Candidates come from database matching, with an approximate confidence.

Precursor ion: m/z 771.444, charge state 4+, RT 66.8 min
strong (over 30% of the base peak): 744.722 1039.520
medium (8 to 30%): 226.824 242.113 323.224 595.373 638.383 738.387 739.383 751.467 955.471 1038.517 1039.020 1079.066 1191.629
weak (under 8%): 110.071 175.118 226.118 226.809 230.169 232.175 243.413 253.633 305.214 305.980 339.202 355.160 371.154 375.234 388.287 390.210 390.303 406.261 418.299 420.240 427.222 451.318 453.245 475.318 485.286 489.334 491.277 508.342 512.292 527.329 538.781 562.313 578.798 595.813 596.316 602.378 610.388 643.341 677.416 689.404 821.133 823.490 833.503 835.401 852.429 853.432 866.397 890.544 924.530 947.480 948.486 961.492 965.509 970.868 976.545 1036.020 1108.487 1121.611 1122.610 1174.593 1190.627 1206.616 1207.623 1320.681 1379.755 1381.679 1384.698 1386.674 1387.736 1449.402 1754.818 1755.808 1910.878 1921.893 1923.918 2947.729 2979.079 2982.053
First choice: [TMTpro]-TGTLTQDK[TMTpro]IVLENHTDISGK[TMTpro]
Confidence: 90%
Modifications: a TMTpro tag on the N-terminus, a TMTpro tag on K8 and a TMTpro tag on K20
Formula: C116[13C]21H231N29[15N]6O43
Explained intensity: 9%
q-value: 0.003
Precursor neutral mass: 3081.747 Da
Peak identities:
- y1+, 451.32
- y2+, 508.34
- y3+, 595.37
- y5+, 823.49
- y6+, 924.53
- b1+, 406.26
- b4+, 677.42
- b10++, 833.50
- imm. H, 110.07
- whole tag, 305.21

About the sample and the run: The peptides come from proteins digested with trypsin. Instrument = Orbitrap Fusion Lumos.